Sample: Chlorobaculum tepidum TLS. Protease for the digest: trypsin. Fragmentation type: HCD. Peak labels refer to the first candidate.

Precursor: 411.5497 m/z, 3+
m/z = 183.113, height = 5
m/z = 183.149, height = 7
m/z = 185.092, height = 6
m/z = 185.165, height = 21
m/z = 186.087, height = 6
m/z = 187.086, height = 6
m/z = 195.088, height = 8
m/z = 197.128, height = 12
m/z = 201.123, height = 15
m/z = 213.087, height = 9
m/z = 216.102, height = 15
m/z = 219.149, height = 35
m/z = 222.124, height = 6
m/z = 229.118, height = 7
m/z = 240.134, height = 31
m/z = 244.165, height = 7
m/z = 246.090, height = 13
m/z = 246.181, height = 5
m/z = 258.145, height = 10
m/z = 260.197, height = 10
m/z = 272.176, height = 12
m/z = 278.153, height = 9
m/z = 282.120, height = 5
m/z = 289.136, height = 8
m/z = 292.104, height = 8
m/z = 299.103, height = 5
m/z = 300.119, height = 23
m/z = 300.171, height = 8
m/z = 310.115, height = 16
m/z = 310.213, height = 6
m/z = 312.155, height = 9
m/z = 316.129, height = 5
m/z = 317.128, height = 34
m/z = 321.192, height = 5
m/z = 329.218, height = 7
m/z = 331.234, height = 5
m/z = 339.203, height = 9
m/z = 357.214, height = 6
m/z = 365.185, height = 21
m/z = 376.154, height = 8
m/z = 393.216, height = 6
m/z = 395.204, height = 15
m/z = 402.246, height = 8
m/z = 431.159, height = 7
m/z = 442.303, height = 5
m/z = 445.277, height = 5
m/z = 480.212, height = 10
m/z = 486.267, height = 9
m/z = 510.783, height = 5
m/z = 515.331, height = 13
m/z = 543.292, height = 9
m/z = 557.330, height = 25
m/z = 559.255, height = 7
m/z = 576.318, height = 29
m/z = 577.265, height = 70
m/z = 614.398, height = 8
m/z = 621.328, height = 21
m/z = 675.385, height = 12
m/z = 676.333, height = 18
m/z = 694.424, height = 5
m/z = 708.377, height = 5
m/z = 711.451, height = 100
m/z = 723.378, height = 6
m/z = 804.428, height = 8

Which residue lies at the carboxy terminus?
Lysine, written K.

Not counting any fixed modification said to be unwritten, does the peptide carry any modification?
None to report.

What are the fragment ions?
* 577.265 = y5
* 300.119 = internal-PDS
* 365.185 = y3
* 676.333 = y6
* 272.176 = a2
* 480.212 = y4
* 543.292 = internal-WEKV
* 312.155 = internal-VPD
* 278.153 = y2
* 339.203 = internal-EKV-H2O
* 804.428 = y7
* 289.136 = y5++
* 300.171 = b2
* 559.255 = y5-H2O
* 431.159 = internal-PDSM
* 357.214 = internal-EKV

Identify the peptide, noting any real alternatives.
{"LWEKVPDSMK": 0.99}
Looks chimeric with: FVMNAIK (2+, m/z 411.73): y2 260.197, y3 331.234, y4 445.277, y5 576.318, y6 675.385